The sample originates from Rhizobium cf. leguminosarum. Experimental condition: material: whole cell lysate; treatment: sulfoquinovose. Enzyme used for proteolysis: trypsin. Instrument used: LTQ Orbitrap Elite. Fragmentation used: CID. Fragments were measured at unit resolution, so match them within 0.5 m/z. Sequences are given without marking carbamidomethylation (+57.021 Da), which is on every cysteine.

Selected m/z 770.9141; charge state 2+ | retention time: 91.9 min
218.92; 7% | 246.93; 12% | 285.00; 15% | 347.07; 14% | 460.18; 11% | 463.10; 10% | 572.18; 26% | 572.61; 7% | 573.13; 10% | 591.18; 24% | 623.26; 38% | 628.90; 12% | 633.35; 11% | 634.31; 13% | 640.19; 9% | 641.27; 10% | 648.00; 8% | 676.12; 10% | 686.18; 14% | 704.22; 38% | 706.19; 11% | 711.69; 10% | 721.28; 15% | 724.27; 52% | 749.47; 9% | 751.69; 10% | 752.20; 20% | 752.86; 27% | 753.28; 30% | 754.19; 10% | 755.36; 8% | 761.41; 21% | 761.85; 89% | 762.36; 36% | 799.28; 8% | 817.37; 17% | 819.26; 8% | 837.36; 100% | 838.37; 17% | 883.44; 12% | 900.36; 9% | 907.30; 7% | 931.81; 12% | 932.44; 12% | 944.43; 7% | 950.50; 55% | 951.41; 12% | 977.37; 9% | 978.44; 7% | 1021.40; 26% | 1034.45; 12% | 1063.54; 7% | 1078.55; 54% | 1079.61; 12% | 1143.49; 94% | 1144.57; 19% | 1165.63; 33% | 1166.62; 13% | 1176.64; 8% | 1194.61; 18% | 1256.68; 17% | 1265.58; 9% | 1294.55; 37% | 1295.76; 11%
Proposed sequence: VFESGAILTYLAEK
Certainty: near certain, 99%
Alternatives: -
Molecular formula: C72H113N15O22 | Theoretical neutral mass: 1539.8185 Da | Bonds covered: 12 of 13 | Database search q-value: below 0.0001 | Precursor neutral mass: 1539.814 Da | Order not shown by the fragments: E13-K14
Peak annotations:
218.92; 7% <a2> | 246.93; 12% <b2> | 285.00; 15% <n/a> | 347.07; 14% <y3> | 460.18; 11% <y4> | 463.10; 10% <b4> | 572.18; 26% <n/a> | 572.61; 7% <n/a> | 573.13; 10% <n/a> | 591.18; 24% <b6> | 623.26; 38% <y5> | 628.90; 12% <n/a> | 633.35; 11% <n/a> | 634.31; 13% <n/a> | 640.19; 9% <n/a> | 641.27; 10% <n/a> | 648.00; 8% <y12++> | 676.12; 10% <n/a> | 686.18; 14% <b7-H2O> | 704.22; 38% <b7> | 706.19; 11% <n/a> | 711.69; 10% <n/a> | 721.28; 15% <y13++> | 724.27; 52% <y6> | 749.47; 9% <n/a> | 751.69; 10% <n/a> | 752.20; 20% <n/a> | 752.86; 27% <n/a> | 753.28; 30% <n/a> | 754.19; 10% <n/a> | 755.36; 8% <n/a> | 761.41; 21% <n/a> | 761.85; 89% <precursor-H2O++> | 762.36; 36% <n/a> | 799.28; 8% <b8-H2O> | 817.37; 17% <b8> | 819.26; 8% <y7-H2O> | 837.36; 100% <y7> | 838.37; 17% <y7 13C> | 883.44; 12% <n/a> | 900.36; 9% <b9-H2O> | 907.30; 7% <n/a> | 931.81; 12% <n/a> | 932.44; 12% <y8-H2O> | 944.43; 7% <n/a> | 950.50; 55% <y8> | 951.41; 12% <y8 13C> | 977.37; 9% <n/a> | 978.44; 7% <n/a> | 1021.40; 26% <y9> | 1034.45; 12% <n/a> | 1063.54; 7% <b10-H2O> | 1078.55; 54% <y10> | 1079.61; 12% <y10 13C> | 1143.49; 94% <n/a> | 1144.57; 19% <n/a> | 1165.63; 33% <y11> | 1166.62; 13% <y11 13C> | 1176.64; 8% <b11-H2O> | 1194.61; 18% <b11> | 1256.68; 17% <n/a> | 1265.58; 9% <b12> | 1294.55; 37% <y12> | 1295.76; 11% <n/a>